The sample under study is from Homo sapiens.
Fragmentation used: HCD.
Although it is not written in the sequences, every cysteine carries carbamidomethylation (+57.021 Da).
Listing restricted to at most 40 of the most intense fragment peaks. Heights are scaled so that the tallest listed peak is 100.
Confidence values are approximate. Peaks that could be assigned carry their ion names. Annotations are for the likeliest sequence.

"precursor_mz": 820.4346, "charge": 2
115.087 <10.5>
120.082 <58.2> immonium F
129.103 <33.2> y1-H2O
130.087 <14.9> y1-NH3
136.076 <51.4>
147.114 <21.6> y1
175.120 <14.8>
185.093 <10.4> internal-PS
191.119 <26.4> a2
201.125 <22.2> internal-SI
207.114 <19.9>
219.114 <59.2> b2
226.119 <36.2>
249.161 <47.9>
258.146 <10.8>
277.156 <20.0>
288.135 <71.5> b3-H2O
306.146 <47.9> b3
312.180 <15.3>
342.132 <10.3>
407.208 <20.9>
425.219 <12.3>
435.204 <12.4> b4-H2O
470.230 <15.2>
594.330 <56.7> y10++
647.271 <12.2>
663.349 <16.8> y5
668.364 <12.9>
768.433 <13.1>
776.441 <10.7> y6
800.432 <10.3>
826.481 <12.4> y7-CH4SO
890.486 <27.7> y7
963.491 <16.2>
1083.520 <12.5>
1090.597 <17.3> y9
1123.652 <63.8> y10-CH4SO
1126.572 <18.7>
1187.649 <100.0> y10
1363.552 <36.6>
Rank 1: FASFPSINLQQM[Oxidation]LK
Conf.: 0.99
Modified residues: oxidation on M12 | Formula: C75H118N18O21S | Theoretical neutral mass: 1638.8440 Da | Explained intensity: 62% | Protein: Protein O-glucosyltransferase 3 (POGLUT3, Q7Z4H8) | Order not fixed by the main ion series: F1-A2, S6-I7, Q10-L13